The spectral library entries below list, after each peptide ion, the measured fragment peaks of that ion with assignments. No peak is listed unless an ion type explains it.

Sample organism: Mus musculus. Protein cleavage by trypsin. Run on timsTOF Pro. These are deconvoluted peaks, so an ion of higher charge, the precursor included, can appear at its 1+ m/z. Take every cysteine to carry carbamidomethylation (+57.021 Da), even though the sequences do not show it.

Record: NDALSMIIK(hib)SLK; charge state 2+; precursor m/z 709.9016
1005.60   100 (y8) / 787.53   37 (y6) / 1118.69   33 (y9) / 918.57   32 (y7) / 674.45   23 (y5)
301.11   23 (b3) / 561.36   16 (y4) / 230.08   8 (b2) / 414.20   7 (b4) / 543.35   4 (y4-H2O)
614.26   3 (b6-H2O) / 615.24   3 (b6-NH3) / 347.23   3 (y3) / 501.23   2 (b5) / 1189.71   2 (y10)
283.10   2 (b3-H2O)
Estimated confidence: 0.90

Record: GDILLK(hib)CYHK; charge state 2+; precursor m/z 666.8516
1332.70   100 (p) / 821.39   13 (y5) / 934.48   10 (y6) / 607.27   7 (y4) / 1047.56   6 (y7)
1160.65   4 (y8) / 399.22   2 (b4) / 726.43   2 (b6) / 467.75   1 (y6++) / 286.14   1 (b3)
284.17   1 (y2) / 411.20   1 (y5++) / 1049.53   1 (b8)
Estimated confidence: 0.90

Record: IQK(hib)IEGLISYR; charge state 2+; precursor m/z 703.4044
1405.80   100 (p) / 837.45   43 (y7) / 1164.66   36 (y9) / 950.53   33 (y8) / 456.28   25 (b3)
708.40   23 (y6) / 1292.73   11 (y10) / 868.51   10 (b7) / 425.21   10 (y3) / 569.36   10 (b4)
538.30   7 (y4) / 698.41   5 (b5) / 1274.71   4 (y10-H2O) / 328.22   3 (int. K(hib)I) / 755.43   2 (b6)
850.51   2 (b7-H2O) / 242.15   2 (b2) / 338.18   2 (y2) / 981.60   2 (b8) / 1146.65   2 (y9-H2O)
Estimated confidence: 0.90